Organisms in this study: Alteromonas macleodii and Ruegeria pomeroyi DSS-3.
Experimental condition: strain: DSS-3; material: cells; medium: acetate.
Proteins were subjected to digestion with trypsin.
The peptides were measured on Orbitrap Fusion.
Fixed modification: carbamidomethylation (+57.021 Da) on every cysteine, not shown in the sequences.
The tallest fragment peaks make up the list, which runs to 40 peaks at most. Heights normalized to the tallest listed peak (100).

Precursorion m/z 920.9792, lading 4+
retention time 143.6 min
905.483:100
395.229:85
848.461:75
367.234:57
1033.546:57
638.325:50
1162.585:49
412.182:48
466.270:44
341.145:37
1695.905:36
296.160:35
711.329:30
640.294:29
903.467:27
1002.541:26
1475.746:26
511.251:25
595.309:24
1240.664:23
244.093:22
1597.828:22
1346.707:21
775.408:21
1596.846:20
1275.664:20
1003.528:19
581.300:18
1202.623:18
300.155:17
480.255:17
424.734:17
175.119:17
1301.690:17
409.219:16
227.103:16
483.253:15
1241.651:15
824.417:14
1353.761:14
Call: (-17.03)-QALVAEVPHLAQIDQVPENAVEALEQGPLGTASFR
Certainty: 0.99
Chemical formula: C163H258N44O53; From protein: NADH-quinone oxidoreductase (nuoG, Q5LPS5); Location: 603-637
Explained peaks:
ion	m/z
y9	905.483
b4	395.229
y8	848.461
a4	367.234
y10	1033.546
y6	638.325
y11	1162.585
int PENA	412.182
b5	466.270
int PEN	341.145
b16	1695.905
b3	296.160
int PENAVE	640.294
y14	1475.746
int PENAV	511.251
b6	595.309
b12	1240.664
int DQ	244.093
y13	1346.707
b15	1596.846
y12	1275.664
y5	581.300
int VAE	300.155
y4	480.255
y8++	424.734
y1	175.119
y3	409.219
int PE	227.103
b13	1353.761